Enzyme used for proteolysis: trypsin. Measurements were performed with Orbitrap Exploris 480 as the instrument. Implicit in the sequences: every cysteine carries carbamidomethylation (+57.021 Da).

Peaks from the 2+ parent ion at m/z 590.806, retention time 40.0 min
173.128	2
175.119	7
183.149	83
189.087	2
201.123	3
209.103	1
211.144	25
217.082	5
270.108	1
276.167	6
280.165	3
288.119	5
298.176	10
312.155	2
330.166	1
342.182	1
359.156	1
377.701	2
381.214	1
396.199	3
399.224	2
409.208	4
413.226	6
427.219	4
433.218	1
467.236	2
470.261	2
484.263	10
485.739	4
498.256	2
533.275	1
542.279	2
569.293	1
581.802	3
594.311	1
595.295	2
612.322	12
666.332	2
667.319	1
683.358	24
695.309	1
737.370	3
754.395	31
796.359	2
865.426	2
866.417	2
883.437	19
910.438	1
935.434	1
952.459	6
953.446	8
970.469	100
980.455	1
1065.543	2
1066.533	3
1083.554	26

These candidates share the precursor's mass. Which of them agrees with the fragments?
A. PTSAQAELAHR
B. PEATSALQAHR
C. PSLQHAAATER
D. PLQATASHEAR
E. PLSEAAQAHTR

E
Matched b and y ions by option: 3 for A, 3 for B, 5 for C, 6 for D and 19 for E.

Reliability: confident, 99%
Peaks accounted for: 970.47 -> y(9) | 183.15 -> a(2) | 754.40 -> y(7) | 1083.55 -> y(10) | 211.14 -> b(2) | 683.36 -> y(6) | 883.44 -> y(8) | 612.32 -> y(5) | 298.18 -> b(3) | 484.26 -> y(4) | 953.45 -> y(9)-NH3 | 175.12 -> y(1) | 413.23 -> y(3) | 952.46 -> y(9)-H2O | 276.17 -> y(2) | 288.12 -> int(SEA) | 217.08 -> int(SE) | 427.22 -> b(4) | 485.74 -> y(9)++ | 409.21 -> b(4)-H2O | 201.12 -> int(LS) | 280.17 -> b(3)-H2O | 396.20 -> y(3)-NH3 | 581.80 -> parent-H2O++ | 737.37 -> y(7)-NH3 | 1066.53 -> y(10)-NH3 | 1065.54 -> y(10)-H2O | 189.09 -> int(SE-CO) | 498.26 -> b(5) | 865.43 -> y(8)-H2O | 666.33 -> y(6)-NH3 | 399.22 -> a(4) | 377.70 -> y(7)++ | 595.30 -> y(5)-NH3 | 470.26 -> a(5) | 173.13 -> int(LS-CO) | 542.28 -> y(10)++ | 467.24 -> y(4)-NH3 | 866.42 -> y(8)-NH3 | 312.16 -> int(LSE-H2O) | 359.16 -> int(SEAA) | 433.22 -> y(8)-H2O++ | 342.18 -> y(6)++ | 270.11 -> int(SEA-H2O) | 569.29 -> b(6) | 330.17 -> int(LSE) | 594.31 -> y(5)-H2O | 209.10 -> int(AH) | 533.28 -> y(10)-H2O++